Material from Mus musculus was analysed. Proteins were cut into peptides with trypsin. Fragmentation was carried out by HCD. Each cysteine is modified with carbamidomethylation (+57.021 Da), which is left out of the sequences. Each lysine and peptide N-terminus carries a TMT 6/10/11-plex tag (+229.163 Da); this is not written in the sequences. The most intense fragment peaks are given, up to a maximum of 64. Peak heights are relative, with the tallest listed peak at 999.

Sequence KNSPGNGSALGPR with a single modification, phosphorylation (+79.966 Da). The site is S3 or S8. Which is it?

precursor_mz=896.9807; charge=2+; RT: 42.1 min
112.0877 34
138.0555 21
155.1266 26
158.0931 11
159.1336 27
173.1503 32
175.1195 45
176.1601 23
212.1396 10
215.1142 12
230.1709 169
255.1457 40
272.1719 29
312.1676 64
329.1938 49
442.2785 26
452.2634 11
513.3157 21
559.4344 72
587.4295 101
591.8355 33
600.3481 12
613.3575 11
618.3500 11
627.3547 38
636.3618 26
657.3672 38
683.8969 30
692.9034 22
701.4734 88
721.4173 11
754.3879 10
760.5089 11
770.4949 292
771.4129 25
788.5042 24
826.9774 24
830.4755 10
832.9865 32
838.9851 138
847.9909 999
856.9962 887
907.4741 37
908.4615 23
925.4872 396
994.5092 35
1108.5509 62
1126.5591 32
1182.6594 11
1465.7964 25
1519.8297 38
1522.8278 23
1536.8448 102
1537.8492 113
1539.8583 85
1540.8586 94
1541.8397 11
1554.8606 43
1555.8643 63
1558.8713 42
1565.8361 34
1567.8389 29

The modification is located at S3, i.e. KNS[Phospho]PGNGSALGPR. Fits S3, not S8: y7 at 657.3672, y8 at 771.4129 and y10 at 925.4872.

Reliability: 99%
Annotation:
imm. R-NH3: 112.0877
y1-NH3: 158.0931
y1: 175.1195
intact tag: 230.1709
y2-NH3: 255.1457
y2: 272.1719
y3-NH3: 312.1676
y3: 329.1938
y4: 442.2785
y5: 513.3157
a1: 559.4344
b1: 587.4295
b8-H3PO4++: 591.8355
y6: 600.3481
b9-H3PO4++: 627.3547
y7: 657.3672
b10-H3PO4++: 683.8969
b2: 701.4734
y8-NH3: 754.3879
b3-H3PO4: 770.4949
y8: 771.4129
parent-H3PO4++: 847.9909
y10-H2O: 907.4741
y10-NH3: 908.4615
y10: 925.4872
y11-H3PO4: 994.5092
y12-H3PO4: 1108.5509
b8-H3PO4: 1182.6594